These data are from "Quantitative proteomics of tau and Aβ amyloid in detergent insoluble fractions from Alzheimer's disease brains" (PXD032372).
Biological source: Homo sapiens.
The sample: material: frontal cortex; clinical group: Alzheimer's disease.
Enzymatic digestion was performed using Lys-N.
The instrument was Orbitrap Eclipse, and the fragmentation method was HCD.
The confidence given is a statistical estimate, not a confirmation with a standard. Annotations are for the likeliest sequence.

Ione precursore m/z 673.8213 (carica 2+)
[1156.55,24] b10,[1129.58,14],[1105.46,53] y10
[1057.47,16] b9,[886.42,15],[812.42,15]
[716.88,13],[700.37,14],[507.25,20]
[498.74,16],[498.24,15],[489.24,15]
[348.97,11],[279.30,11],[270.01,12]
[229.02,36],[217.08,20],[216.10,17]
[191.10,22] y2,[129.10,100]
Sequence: KLPC(+57.02)RDDDGVTA
Confidence: very likely
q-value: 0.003
Protein match: ARF GTPase-activating protein GIT1 (GIT1, Q9Y2X7)
Location: 119-130
Organism: Homo sapiens
Neutral mass: 1345.628 Da
Stretches of unproven order: K1-L2, P3-G9, T11-A12